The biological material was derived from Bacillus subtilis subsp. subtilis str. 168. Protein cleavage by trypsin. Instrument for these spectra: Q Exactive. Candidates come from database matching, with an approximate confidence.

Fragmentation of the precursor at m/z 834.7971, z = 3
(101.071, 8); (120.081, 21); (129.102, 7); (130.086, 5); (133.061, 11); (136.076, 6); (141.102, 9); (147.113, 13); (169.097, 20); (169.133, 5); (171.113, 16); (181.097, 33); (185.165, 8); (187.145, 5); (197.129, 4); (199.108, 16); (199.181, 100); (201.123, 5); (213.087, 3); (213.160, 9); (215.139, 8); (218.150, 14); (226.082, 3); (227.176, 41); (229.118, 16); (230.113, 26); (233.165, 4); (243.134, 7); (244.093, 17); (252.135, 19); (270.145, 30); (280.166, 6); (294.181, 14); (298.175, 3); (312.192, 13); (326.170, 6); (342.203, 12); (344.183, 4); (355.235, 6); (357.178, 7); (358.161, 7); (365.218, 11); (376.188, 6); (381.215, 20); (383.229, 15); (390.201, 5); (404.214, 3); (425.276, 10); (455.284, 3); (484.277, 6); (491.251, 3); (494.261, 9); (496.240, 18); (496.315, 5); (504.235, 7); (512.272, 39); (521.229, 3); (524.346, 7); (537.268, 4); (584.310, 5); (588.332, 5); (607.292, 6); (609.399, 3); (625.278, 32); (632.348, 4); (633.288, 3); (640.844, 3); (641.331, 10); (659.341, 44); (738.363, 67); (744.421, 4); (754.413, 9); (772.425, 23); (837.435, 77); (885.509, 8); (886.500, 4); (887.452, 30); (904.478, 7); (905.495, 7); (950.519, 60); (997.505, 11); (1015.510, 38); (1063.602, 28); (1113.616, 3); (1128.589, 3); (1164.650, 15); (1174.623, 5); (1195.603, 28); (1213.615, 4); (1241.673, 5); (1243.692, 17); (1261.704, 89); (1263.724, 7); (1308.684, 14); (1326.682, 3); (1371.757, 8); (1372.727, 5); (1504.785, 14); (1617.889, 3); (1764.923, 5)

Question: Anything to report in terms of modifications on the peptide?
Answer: No, nothing to report.

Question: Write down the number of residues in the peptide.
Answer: Its length is 22 residues.

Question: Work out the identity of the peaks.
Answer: 147.11 is y1 +K, 218.15 is y2 +A, 381.22 is y3 +Y, 496.24 is y4 +D, 625.28 is y5 +E, 738.36 is y6 +I, 837.44 is y7 +V, 950.52 is y8 +L, 1063.60 is y9 +L, 1164.65 is y10 +T, 1261.70 is y11 +P, 1504.79 is y13 +DQ, 1617.89 is y14 +L, 1764.92 is y15 +F, 227.18 is b2 +II, 496.32 is b5 +PAT, 609.40 is b6 +L, 885.51 is b8 +EF, 1113.62 is b10 +LD, 1241.67 is b11 +Q, 129.10 is y1-H2O, 130.09 is y1-NH3, 201.12 is y2-NH3, 1243.69 is y11-H2O, 1371.76 is y12-H2O, 1372.73 is y12-NH3, 199.18 is a2, 141.10 is int(PA-CO), 169.10 is int(PA), 171.11 is int(PT-CO), 181.10 is int(PT-H2O), 185.17 is int(LV-CO), 187.15 is int(TL-CO), 197.13 is int(TL-H2O), 199.11 is int(PT), 213.16 is int(LV), 215.14 is int(TL), 229.12 is int(LD), 243.13 is int(LE), 244.09 is int(DQ), 252.14 is int(PAT-H2O), 270.15 is int(PAT), 294.18 is int(PTL-H2O), 312.19 is int(PTL), 326.17 is int(TLE-H2O), 342.20 is int(VIE), 344.18 is int(TLE), 357.18 is int(LDQ), 358.16 is int(IED), 376.19 is int(FLD), 383.23 is int(IPAT), 390.20 is int(LEF), 425.28 is int(PTLL), 455.28 is int(LVIE), 491.25 is int(TLEF), 512.27 is int(PATLE), 524.35 is int(PTLLV), 659.34 is int(PATLEF), 101.07 is immonium Q, 120.08 is immonium F, 136.08 is immonium Y

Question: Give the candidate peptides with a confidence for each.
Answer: IIPATLEFLDQPTLLVIEDYAK
Reliability: almost certain
Could also be: none

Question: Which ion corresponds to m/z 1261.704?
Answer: The peak at m/z 1261.704 belongs to y11, i.e. the last 11 residues (PTLLVIEDYAK), charge 1+.